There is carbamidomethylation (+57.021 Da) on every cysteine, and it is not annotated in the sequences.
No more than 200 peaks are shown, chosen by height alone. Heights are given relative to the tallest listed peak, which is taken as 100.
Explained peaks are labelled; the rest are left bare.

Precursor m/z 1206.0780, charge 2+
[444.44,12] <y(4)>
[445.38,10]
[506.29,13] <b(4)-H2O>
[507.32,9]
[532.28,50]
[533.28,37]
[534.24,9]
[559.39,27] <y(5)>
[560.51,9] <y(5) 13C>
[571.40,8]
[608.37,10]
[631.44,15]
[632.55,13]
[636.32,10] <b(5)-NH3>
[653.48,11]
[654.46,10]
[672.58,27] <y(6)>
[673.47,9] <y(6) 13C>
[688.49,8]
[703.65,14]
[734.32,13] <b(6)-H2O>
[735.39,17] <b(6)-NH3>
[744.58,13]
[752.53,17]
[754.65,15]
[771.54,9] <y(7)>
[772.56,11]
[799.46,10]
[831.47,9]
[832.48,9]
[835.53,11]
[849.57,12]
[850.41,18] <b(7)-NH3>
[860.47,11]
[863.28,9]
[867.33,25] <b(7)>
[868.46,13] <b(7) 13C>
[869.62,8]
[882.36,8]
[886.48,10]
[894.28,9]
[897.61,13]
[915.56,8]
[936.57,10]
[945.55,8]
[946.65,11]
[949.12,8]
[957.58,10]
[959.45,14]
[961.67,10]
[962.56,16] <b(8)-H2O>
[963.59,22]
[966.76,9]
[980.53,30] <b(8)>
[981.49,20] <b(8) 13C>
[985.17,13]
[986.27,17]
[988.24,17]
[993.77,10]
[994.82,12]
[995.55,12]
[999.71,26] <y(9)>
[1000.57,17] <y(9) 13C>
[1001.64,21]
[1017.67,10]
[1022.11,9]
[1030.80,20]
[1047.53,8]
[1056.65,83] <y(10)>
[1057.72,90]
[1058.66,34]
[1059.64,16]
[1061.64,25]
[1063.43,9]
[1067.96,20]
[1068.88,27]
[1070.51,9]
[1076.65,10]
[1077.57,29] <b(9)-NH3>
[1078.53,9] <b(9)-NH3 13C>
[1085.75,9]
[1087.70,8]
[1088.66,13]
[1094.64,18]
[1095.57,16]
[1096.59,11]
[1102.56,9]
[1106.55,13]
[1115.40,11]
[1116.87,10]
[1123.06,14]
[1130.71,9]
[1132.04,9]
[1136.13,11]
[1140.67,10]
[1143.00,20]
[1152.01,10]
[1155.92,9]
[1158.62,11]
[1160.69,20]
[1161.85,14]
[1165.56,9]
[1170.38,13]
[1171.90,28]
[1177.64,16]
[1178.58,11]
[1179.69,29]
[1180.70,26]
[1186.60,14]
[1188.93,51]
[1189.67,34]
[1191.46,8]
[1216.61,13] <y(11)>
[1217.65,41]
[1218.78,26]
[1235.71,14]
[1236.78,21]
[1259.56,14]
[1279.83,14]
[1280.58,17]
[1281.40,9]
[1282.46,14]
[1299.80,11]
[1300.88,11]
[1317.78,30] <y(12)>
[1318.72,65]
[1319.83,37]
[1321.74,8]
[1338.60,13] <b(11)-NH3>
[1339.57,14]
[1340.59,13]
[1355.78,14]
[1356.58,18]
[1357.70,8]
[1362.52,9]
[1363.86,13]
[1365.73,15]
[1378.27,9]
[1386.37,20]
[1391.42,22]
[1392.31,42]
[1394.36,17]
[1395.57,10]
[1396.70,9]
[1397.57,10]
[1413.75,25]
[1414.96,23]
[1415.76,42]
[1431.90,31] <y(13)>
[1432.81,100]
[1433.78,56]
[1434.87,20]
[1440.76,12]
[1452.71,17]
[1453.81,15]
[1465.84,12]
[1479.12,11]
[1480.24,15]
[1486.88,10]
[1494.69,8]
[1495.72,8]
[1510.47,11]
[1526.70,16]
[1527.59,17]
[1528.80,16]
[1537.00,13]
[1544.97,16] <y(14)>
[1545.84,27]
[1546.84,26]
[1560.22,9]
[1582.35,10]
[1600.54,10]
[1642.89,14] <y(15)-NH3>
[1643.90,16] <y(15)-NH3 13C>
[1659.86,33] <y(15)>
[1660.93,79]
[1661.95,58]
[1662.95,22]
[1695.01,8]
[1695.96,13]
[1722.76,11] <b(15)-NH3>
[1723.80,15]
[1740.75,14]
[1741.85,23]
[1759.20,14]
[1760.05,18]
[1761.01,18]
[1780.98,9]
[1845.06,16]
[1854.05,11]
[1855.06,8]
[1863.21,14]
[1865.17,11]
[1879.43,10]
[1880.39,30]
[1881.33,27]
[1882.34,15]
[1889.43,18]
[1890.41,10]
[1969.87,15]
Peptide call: MQTYEVDLNTCGPMVLDALIK, probability 90%
Molecular formula: C104H171N25O34S3; Calculated monoisotopic mass: 2410.1582 Da; Precursor error: -7.0 ppm; Precursor neutral mass: 2410.141 Da

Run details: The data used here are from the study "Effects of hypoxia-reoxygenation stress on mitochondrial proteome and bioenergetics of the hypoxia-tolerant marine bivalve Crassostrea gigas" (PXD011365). Organism: Magallana gigas. The study asks how hypoxia-reoxygenation stress changes mitochondrial function and the mitochondrial proteome and phosphoproteome of the hypoxia-tolerant Pacific oyster. Gill mitochondria from oysters exposed to normoxia (control), 24 h hypoxia, or hypoxia followed by 1 h reoxygenation were analysed. Total mitochondrial proteome (n=3 per condition) and phosphoprotein-enriched fractions (n=5 per condition) were measured. Sample conditions: material: gill mitochondria; extract: phosphoprotein-enriched mitochondrial proteins. Digestion protease: trypsin. The fragment scans are low resolution (about ±0.5 m/z).